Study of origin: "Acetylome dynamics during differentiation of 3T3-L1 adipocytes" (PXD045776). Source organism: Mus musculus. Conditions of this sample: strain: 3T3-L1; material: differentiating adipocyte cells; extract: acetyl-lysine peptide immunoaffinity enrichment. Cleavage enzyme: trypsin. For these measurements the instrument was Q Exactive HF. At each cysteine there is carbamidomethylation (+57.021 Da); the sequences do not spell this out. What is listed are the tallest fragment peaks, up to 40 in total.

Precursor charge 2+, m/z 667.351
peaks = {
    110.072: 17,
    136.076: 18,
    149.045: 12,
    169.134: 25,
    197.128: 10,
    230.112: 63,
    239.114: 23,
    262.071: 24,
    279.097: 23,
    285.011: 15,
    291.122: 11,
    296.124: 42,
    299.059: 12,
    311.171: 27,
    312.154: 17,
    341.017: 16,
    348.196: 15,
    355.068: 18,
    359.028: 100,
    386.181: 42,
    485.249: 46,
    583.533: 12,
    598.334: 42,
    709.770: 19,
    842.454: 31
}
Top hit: THFVLPFPVNY [very high, 99%]
Calculated mass: 1332.6867 Da | Cleavages seen: 7 of 10 | Protein: Presequence protease, mitochondrial (Pitrm1, Q8K411) | Protein's organism: Mus musculus | Observed mass: 1332.687 Da | Order not shown by the fragments: T1-H2, P8-V9, N10-Y11
Peak annotations: 110.07 imm. H, 136.08 imm. Y, 169.13 internal-PV-CO, 197.13 internal-PV, 239.11 b2, 279.10 y2-NH3, 296.12 y2, 311.17 internal-PVN, 348.20 b6^2, 386.18 b3, 485.25 b4, 598.33 b5, 842.45 b7